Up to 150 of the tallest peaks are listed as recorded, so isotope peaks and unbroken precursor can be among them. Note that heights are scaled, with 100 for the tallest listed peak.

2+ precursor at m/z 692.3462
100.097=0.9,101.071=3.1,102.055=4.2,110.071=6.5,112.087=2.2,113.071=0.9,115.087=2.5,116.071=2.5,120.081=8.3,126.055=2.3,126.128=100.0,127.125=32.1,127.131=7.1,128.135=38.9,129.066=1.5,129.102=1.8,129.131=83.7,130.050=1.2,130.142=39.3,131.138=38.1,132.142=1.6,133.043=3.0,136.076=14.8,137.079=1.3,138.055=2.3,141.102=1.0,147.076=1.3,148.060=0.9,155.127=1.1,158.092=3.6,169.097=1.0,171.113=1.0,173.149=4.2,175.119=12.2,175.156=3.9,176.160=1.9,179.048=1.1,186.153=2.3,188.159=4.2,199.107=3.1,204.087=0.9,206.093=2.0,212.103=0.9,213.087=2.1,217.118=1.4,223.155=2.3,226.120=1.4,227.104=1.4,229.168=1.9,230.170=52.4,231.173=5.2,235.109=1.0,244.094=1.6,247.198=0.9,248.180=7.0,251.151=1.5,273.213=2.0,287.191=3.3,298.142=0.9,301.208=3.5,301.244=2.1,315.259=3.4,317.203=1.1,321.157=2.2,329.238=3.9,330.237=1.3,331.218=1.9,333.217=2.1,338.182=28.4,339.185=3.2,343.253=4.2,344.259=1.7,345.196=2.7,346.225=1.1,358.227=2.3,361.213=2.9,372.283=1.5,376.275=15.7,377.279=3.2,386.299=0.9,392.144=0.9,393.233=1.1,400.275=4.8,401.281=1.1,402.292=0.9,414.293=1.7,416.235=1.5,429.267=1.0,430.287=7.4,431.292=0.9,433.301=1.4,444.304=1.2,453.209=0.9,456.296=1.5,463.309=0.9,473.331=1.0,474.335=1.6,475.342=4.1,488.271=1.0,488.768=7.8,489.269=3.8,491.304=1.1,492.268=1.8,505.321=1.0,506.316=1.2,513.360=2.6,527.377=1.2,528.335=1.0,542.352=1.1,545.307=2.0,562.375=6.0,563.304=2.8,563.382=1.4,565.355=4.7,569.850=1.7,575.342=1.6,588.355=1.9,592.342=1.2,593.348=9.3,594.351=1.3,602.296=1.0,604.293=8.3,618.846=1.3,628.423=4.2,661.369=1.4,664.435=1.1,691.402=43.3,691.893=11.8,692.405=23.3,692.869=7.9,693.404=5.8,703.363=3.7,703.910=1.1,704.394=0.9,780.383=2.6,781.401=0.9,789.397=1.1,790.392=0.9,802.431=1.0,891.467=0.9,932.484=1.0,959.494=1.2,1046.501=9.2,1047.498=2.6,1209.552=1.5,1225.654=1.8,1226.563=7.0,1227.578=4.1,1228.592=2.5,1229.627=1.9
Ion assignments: imm Q (101.071), imm E (102.055), imm R-NH3 (112.087), reporter (126.128), reporter (127.125), reporter (127.131), reporter (128.135), reporter (129.131), reporter (130.142), reporter (131.138), reporter+i (132.142), imm Y (136.076), imm Y+i (137.079), y_1-NH3 (158.092), y_1 (175.119), whole tag (230.170), whole tag+i (231.173), y_2-NH3 (321.157), a_1 (333.217), y_2 (338.182), y_2+i (339.185), b_1 (361.213), y_3 (453.209), b_3 (604.293), b_4 (703.363), y_6 (780.383), b_5 (802.431), b_7 (1046.501), b_7+i (1047.498), b_8 (1209.552)
Rank 1: (tmt)-MQDVVEDYR (98%)
Precursor error: +5.4 ppm | Matched intensity: 58% | Bond coverage: 7 of 8 | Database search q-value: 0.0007 | Taxon: Equus caballus | Measured neutral mass: 1382.678 Da | Termini: one end was not made by the enzyme | Stretches of unproven order: Q2-D3

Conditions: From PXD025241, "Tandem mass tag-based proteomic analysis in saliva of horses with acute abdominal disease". This sample is of Equus caballus origin. Sample conditions: material: saliva; mixed conditions: acute abdominal disease and healthy horses with pooled internal standard. The sample was digested using trypsin. The instrument used was Q Exactive Plus.